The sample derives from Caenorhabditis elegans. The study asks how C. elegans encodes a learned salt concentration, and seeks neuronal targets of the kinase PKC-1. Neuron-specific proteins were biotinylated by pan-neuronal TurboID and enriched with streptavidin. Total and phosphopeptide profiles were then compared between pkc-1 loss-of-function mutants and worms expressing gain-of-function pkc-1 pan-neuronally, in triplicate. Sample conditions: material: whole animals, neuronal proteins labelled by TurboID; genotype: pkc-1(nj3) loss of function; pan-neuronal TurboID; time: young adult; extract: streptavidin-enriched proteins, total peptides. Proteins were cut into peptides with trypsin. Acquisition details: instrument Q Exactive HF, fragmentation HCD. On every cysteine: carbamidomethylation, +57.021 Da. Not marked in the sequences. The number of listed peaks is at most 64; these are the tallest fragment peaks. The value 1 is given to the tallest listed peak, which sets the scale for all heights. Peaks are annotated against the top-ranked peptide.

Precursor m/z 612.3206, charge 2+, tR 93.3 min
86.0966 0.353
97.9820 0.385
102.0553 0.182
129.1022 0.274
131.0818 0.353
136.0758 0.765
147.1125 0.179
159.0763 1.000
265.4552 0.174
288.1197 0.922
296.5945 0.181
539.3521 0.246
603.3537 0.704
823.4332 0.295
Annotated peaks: 147.1125 [y1] | 603.3537 [y5] | 823.4332 [y7] | 159.0763 [b2] | 288.1197 [b3] | 129.1022 [y1-H2O] | 539.3521 [y5-CH4SO] | 131.0818 [a2] | 86.0966 [imm. L/I] | 102.0553 [imm. E] | 136.0758 [imm. Y]
Putative peptide: SAEIGYPVM(ox)LK [0.99]
Modified residues: oxidation on M9; Calculated monoisotopic mass: 1222.6268 Da; Precursor error: -0.1 ppm; Bond coverage: 5 of 10; Measured neutral mass: 1222.627 Da; Residues the ladder does not order: S1-A2, G5-Y6, P7-L10